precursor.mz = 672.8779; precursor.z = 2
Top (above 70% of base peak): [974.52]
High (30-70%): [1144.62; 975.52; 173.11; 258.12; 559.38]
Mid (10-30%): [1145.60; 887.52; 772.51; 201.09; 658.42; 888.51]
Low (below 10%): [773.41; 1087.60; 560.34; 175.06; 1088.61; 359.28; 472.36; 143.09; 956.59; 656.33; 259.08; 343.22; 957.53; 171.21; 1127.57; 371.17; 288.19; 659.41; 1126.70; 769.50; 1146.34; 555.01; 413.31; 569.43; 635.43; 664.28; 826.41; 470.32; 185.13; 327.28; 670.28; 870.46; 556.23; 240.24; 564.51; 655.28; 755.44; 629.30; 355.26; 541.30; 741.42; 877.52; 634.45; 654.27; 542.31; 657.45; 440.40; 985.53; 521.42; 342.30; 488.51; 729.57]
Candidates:
  SLGLSDNVSIALR	99%
Monoisotopic mass: 1343.7409 Da
Bond coverage: 11 of 12
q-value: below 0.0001
Precursor neutral mass: 1343.741 Da
Order not fixed by the main ion series: S1-L2
Ions assigned: {"y1": 175.06, "y2": 288.19, "y3": 359.28, "y4": 472.36, "y5": 559.38, "y6": 658.42, "y7": 772.51, "y8": 887.52, "y9": 974.52, "y10": 1087.60, "y11": 1144.62, "b2": 201.09, "b3": 258.12, "b4": 371.17, "y3-NH3": 342.30, "y5-H2O": 541.30, "y7-NH3": 755.44, "y8-NH3": 870.46, "y9-H2O": 956.59, "y11-H2O": 1126.70, "y11-NH3": 1127.57, "b3-H2O": 240.24, "b7-NH3": 670.28, "a2": 173.11, "a4": 343.22, "y5 M+1": 560.34, "y7 M+1": 773.41, "y8 M+1": 888.51, "y9 M+1": 975.52, "y10 M+1": 1088.61, "y11 M+1": 1145.60}

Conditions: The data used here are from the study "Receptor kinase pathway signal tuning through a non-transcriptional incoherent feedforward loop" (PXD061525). The sample is from Arabidopsis thaliana. The digestion used trypsin. The instrument in this experiment was Orbitrap Fusion. Expect fragment mass errors of up to 0.5 m/z.